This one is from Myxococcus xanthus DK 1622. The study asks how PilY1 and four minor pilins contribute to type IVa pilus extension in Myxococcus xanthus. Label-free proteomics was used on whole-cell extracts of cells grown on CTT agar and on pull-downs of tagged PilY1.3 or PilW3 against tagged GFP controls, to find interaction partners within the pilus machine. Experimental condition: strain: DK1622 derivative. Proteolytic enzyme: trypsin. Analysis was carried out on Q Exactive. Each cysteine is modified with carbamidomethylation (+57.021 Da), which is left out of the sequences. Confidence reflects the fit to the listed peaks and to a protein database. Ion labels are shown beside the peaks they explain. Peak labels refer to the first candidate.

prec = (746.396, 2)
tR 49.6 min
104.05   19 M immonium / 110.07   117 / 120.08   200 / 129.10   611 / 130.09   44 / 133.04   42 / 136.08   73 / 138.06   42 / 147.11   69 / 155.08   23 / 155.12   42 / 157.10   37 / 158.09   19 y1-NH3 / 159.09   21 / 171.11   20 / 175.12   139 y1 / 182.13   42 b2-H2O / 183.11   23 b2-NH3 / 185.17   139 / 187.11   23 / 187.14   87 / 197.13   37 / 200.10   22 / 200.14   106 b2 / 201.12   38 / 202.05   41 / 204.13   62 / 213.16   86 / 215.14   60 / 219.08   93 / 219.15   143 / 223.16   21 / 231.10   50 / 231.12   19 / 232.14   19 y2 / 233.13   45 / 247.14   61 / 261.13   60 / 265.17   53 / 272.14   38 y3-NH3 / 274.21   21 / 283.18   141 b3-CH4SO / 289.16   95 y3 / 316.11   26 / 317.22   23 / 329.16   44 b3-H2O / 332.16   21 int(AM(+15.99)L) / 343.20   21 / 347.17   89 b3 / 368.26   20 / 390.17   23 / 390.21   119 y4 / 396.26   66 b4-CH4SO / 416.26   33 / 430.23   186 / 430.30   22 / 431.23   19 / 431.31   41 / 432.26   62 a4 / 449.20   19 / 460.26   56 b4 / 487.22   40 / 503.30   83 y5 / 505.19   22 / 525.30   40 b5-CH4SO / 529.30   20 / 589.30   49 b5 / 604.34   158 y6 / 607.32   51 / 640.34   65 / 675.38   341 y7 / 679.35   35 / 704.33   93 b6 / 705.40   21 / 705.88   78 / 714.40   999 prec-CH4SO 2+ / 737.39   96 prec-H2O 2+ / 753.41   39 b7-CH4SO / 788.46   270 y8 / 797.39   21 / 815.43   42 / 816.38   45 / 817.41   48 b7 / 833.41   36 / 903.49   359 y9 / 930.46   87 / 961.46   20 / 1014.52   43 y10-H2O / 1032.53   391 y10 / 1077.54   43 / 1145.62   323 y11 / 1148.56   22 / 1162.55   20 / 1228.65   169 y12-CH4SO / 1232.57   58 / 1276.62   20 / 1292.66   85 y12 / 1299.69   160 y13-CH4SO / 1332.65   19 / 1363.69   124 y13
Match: KAM(+15.99)LEDIATLTGGR
Confidence in the match: 0.99
Not ruled out: none close
Chemical formula: C62H110N18O22S; Bonds covered: 13 of 13; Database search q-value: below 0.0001; Species: Myxococcus xanthus; Residues the ladder does not order: none